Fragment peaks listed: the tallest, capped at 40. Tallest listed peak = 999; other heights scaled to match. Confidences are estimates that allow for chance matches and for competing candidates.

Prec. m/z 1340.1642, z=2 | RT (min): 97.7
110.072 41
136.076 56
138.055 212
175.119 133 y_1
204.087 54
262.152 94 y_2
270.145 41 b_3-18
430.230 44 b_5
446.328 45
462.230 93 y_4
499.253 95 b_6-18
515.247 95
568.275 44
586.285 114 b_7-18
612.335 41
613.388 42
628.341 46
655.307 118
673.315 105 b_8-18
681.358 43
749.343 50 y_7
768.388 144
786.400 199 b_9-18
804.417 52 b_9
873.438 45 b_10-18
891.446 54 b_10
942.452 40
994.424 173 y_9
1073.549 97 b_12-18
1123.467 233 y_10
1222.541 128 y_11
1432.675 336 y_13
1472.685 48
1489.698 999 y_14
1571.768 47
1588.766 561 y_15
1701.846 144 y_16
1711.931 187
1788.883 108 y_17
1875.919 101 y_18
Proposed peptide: SSLAASSSLSSIVGPLVEMNTGEAESR, very strong
Formula: C110H187N31O44S | Monoisotopic mass: 2678.3069 Da | Backbone bonds with an ion: 14 of 26 | From protein: E3 ubiquitin-protein ligase makorin-1 (MKRN1, Q9UHC7) | Location: 126-152 | Protein's organism: Homo sapiens | Neutral mass: 2678.314 Da | Order not fixed by the main ion series: S1-A5, S6-L9, P15-L16, M19-N20, T21-E23, A24-E25

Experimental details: This sample is of Homo sapiens origin. Experimental condition: material: kidney tissue; method: LC-MS/MS, Q Exactive HF. The proteins underwent trypsin digestion. Fragmentation = HCD.